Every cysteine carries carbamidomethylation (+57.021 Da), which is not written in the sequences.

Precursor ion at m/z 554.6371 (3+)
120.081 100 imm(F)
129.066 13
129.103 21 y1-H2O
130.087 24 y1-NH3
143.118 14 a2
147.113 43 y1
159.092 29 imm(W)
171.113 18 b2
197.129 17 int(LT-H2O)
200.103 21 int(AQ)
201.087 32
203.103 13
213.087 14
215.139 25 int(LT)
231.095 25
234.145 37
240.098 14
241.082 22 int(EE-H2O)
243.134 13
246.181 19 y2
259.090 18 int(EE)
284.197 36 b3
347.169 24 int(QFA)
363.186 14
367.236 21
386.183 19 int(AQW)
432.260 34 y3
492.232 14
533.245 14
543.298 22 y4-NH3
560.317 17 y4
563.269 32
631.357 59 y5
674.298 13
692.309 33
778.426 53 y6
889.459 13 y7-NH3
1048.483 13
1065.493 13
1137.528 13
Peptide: LGILTEEQFAQWVK
P(correct): 0.99
Lower-ranked matches: -
PTMs: none
Formula: C78H120N18O22
Calculated mass: 1660.8825 Da
Error: +4.2 ppm
Intensity explained: 65%
Observed mass: 1660.889 Da
Residues the ladder does not order: L1-G2, L4-Q8

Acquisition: The digestion used trypsin. Acquired with HCD fragmentation.